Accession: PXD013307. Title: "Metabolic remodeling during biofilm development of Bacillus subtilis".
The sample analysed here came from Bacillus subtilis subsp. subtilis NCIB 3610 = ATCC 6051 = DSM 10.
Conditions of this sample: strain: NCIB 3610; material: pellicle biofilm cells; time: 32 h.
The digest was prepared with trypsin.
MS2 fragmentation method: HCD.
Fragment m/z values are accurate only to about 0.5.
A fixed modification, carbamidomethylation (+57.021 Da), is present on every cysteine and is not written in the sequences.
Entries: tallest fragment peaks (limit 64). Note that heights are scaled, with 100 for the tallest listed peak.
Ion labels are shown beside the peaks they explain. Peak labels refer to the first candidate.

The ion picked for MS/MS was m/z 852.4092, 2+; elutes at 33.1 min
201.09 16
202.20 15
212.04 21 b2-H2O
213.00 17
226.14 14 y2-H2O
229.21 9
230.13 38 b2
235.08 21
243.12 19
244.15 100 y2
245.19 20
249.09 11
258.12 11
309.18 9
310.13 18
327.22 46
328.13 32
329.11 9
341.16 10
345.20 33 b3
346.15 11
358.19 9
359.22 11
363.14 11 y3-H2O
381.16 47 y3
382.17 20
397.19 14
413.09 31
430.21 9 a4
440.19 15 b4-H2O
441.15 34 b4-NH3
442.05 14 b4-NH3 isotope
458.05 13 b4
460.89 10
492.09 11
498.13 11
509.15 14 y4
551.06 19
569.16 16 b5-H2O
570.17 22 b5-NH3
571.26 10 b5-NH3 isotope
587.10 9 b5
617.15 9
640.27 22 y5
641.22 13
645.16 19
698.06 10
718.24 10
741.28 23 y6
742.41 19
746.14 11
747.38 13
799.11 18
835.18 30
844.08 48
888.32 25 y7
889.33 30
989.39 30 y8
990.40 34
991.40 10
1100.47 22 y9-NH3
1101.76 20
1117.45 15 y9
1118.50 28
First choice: QTDLEQTFTMQHPK
How sure: very high, 99%
Next best: nothing close
Chemical formula: C73H114N20O25S
Calculated monoisotopic mass: 1702.7985 Da
Matched intensity: 43%
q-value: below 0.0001
Organism: Bacillus subtilis
Observed mass: 1702.804 Da
Order not shown by the fragments: Q1-T2, P13-K14